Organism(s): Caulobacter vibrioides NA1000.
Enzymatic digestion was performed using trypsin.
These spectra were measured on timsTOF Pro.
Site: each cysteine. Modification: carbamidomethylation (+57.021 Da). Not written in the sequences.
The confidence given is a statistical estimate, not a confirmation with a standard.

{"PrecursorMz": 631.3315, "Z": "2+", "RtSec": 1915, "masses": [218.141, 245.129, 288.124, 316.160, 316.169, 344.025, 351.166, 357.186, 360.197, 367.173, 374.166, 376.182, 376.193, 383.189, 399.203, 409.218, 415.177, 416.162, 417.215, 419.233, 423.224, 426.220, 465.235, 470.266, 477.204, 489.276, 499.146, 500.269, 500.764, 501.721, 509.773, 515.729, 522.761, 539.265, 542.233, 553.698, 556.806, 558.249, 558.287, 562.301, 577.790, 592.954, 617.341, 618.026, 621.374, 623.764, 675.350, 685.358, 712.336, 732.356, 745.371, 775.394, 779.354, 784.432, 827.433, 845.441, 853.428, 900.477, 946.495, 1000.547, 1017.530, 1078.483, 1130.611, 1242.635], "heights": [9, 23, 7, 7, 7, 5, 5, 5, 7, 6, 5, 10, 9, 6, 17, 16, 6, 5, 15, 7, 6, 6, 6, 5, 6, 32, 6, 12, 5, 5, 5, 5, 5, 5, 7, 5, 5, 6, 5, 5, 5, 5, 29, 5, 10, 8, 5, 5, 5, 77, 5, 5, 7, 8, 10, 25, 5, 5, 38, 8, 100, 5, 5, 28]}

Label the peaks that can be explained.
y(4) = 376.193; y(5) = 489.276; y(6) = 617.341; y(7) = 732.356; y(8) = 845.441; y(8)^2 = 423.224; y(9) = 946.495; y(10) = 1017.530; y(11) = 1130.611; b(2) = 245.129; b(3) = 316.169; b(4) = 417.215; y(8)-H2O = 827.433; y(9)-NH3^2 = 465.235; y(10)-H2O^2 = 500.269; y(10)-NH3^2 = 500.764; y(11)-H2O^2 = 556.806; b(4)-H2O = 399.203

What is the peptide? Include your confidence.
MIATLDQISGGR, 0.99
Probably co-isolated: FSQNYLVAYR/2 at m/z 630.82, with y(3) = 409.218; b(4) = 477.204; y(5) = 621.374; y(6) = 784.432